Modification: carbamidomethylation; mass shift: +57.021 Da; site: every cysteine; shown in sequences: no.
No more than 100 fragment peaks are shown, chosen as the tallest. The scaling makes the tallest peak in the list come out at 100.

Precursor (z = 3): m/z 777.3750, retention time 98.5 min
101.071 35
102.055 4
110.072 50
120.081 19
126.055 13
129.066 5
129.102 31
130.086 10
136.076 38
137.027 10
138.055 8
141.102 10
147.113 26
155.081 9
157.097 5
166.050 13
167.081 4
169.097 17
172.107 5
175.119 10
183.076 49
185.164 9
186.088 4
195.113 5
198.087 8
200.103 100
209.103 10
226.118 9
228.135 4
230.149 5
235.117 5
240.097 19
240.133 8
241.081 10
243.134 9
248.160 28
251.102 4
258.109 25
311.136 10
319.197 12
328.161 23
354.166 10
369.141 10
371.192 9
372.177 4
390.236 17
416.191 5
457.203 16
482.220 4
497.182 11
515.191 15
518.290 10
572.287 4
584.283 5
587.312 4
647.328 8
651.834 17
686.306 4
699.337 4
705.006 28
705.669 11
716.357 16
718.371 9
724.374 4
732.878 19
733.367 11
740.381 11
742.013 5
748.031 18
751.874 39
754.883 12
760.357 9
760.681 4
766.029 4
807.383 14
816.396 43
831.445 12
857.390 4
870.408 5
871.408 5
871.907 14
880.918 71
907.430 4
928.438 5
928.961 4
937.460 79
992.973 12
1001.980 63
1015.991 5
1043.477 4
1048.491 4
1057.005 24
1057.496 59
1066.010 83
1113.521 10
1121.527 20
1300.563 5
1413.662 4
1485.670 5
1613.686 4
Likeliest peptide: AQQELEEAEERADIAEQAATK
How sure: 50%
Alternatives: AQQELEEAEERADLAEQAATK, probability 50%
Precursor neutral mass: 2329.103 Da
Annotated peaks, assuming the first:
| m/z | ion |
|---|---|
| 101.07 | Q immonium |
| 102.06 | E immonium |
| 129.10 | y1-H2O |
| 130.09 | y1-NH3 |
| 147.11 | y1 |
| 172.11 | a2 |
| 183.08 | b2-NH3 |
| 200.10 | b2 |
| 230.15 | y2-H2O |
| 240.10 | internal QE-H2O |
| 243.13 | internal EL |
| 248.16 | y2 |
| 258.11 | internal QE |
| 311.14 | b3-NH3 |
| 319.20 | y3 |
| 328.16 | b3 |
| 354.17 | internal ELE-H2O |
| 371.19 | internal QEL |
| 372.18 | internal ELE |
| 390.24 | y4 |
| 457.20 | b4 |
| 518.29 | y5 |
| 587.31 | y11++ |
| 651.83 | y12++ |
| 716.36 | y13++ |
| 718.37 | y7 |
| 751.87 | y14++ |
| 807.38 | y15-H2O++ |
| 816.40 | y15++ |
| 871.91 | y16-H2O++ |
| 880.92 | y16++ |
| 937.46 | y17++ |
| 992.97 | y18-H2O++ |
| 1001.98 | y18++ |
| 1057.01 | y19-H2O++ |
| 1057.50 | y19-NH3++ |
| 1066.01 | y19++ |
| 1121.53 | y20-NH3++ |

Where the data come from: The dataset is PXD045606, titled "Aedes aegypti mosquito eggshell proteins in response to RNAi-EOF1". Sampled organism(s): Aedes aegypti aegypti. Enzyme used for proteolysis: trypsin. The peptides were measured on Q Exactive Plus.